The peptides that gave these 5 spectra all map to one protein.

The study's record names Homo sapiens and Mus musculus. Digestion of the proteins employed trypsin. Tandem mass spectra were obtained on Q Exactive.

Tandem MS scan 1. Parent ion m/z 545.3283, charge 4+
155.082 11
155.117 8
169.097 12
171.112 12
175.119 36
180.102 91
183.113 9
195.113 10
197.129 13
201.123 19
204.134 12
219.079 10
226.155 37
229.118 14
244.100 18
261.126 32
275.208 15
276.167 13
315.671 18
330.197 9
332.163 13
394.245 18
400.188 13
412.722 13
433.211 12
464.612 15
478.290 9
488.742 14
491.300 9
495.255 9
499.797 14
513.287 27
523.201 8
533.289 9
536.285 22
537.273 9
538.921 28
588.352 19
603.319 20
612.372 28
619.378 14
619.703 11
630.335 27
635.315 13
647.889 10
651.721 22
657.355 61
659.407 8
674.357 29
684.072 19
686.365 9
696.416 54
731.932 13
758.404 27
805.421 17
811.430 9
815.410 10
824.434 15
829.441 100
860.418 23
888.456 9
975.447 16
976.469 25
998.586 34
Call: KPPPPAKAPAPKPELIAAEKK
How sure: confident
Assigned peaks: 275.208 [y2], 659.407 [y6], 998.586 [y9], 499.797 [y9²⁺], 612.372 [y11²⁺], 647.889 [y12²⁺], 696.416 [y13²⁺], 464.612 [y13³⁺], 731.932 [y14²⁺], 651.721 [y19³⁺], 684.072 [y20³⁺], 226.155 [b2], 588.352 [b6], 394.245 [b8²⁺], 478.290 [b10²⁺], 491.300 [int(PPPAK)]
Probable co-eluting peptide: LDGEASINNR [z=2] - 175.119 [y1], 229.118 [b2], 603.319 [y5], 674.357 [y6], 860.418 [y8], 975.447 [y9]

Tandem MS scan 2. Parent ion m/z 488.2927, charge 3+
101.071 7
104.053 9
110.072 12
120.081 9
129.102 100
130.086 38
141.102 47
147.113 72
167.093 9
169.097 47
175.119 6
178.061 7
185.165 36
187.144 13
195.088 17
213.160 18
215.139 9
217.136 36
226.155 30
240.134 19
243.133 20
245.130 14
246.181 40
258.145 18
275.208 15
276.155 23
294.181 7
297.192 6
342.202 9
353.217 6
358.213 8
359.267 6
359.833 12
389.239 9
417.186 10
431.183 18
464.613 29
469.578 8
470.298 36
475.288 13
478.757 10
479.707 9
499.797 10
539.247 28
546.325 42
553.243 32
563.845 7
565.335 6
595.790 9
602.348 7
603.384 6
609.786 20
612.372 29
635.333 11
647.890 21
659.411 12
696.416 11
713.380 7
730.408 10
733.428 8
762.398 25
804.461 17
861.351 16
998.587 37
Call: APAPKPELIAAEKK
How sure: confident
Assigned peaks: 147.113 [y1], 275.208 [y2], 475.288 [y4], 546.325 [y5], 659.411 [y6], 998.587 [y9], 499.797 [y9²⁺], 563.845 [y10²⁺], 612.372 [y11²⁺], 647.890 [y12²⁺], 696.416 [y13²⁺], 464.613 [y13³⁺], 169.097 [b2], 240.134 [b3], 804.461 [b8], 129.102 [y1-H2O], 130.086 [y1-NH3], 141.102 [a2], 297.192 [int(APK)], 565.335 [int(PKPEL)]

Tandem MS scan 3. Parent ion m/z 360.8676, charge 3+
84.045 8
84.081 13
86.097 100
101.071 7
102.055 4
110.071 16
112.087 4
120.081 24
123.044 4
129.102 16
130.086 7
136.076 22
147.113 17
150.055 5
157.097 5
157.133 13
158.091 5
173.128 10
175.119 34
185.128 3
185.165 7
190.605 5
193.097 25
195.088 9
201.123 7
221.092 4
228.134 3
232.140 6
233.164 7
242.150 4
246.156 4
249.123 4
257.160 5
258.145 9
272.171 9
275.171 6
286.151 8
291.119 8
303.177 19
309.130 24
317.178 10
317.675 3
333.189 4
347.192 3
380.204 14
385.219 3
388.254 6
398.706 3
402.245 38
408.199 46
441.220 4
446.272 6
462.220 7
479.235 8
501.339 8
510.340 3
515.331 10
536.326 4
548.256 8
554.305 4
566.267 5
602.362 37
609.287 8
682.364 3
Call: HGNVASLVQR
How sure: confident
Assigned peaks: 175.119 [y1], 303.177 [y2], 402.245 [y3], 515.331 [y4], 602.362 [y5], 195.088 [b2], 309.130 [b3], 408.199 [b4], 479.235 [b5], 566.267 [b6], 158.091 [y1-NH3], 286.151 [y2-NH3], 385.219 [y3-NH3], 291.119 [b3-H2O], 548.256 [b6-H2O], 380.204 [a4], 173.128 [int(SL-CO)], 201.123 [int(SL)], 228.134 [int(VQ)], 258.145 [int(VAS)], 84.045 [immonium Q-NH3], 86.097 [immonium L/I], 101.071 [immonium Q], 110.071 [immonium H], 112.087 [immonium R-NH3]

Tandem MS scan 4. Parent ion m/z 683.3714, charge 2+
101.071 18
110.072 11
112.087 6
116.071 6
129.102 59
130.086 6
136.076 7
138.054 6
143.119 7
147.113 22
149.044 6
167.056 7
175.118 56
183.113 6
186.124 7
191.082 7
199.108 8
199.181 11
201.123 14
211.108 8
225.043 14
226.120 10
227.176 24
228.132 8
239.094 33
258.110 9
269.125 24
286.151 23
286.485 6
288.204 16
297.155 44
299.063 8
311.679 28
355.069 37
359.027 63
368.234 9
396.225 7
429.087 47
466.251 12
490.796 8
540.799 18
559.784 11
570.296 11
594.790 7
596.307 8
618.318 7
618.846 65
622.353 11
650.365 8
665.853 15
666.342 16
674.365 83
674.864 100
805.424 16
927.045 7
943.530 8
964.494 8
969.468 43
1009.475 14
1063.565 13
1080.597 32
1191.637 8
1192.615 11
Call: ERHGNVASLVQR
How sure: confident
Assigned peaks: 175.118 [y1], 943.530 [y9], 1080.597 [y10], 540.799 [y10²⁺], 618.846 [y11²⁺], 286.151 [b2], 964.494 [b9], 1063.565 [b10], 1191.637 [b11], 596.307 [b11²⁺], 269.125 [b2-NH3], 674.365 [precursor-H2O²⁺], 674.864 [precursor-NH3²⁺], 101.071 [immonium Q], 110.072 [immonium H], 112.087 [immonium R-NH3]

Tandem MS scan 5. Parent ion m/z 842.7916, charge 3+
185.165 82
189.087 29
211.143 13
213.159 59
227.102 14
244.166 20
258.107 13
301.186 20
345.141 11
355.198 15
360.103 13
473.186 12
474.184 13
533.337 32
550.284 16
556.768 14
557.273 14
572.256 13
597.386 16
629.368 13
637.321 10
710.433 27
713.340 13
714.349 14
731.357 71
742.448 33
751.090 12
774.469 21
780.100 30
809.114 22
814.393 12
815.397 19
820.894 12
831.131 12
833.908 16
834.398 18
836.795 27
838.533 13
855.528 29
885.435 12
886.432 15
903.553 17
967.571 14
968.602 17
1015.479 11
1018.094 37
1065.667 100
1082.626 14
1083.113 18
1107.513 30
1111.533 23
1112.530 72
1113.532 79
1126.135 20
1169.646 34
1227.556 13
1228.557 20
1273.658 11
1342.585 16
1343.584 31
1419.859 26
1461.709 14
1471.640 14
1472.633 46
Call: TSSSETEEKKPEKPLILQSLGPK
How sure: confident
Assigned peaks: 244.166 [y2], 301.186 [y3], 629.368 [y6], 742.448 [y7], 855.528 [y8], 1065.667 [y10], 533.337 [y10²⁺], 597.386 [y11²⁺], 1419.859 [y13], 710.433 [y13²⁺], 838.533 [y15²⁺], 967.571 [y17²⁺], 1018.094 [y18²⁺], 1082.626 [y19²⁺], 1126.135 [y20²⁺], 751.090 [y20³⁺], 1169.646 [y21²⁺], 780.100 [y21³⁺], 809.114 [y22³⁺], 189.087 [b2], 1107.513 [b10], 1461.709 [b13], 731.357 [b13²⁺], 258.107 [b3-H2O], 345.141 [b4-H2O], 474.184 [b5-H2O], 836.795 [precursor-H2O³⁺], 211.143 [int(PL)], 227.102 [int(PE)], 355.198 [int(KPE)]

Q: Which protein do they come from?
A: CD2-associated protein (CD2AP, Q9Y5K6, Homo sapiens).

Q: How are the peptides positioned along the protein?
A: ERHGNVASLVQR (73-84), HGNVASLVQR (75-84), TSSSETEEKKPEKPLILQSLGPK (231-253), KPPPPAKAPAPKPELIAAEKK (340-360), APAPKPELIAAEKK (347-360).

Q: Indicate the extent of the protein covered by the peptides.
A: 9% coverage, from 56 of 639 residues.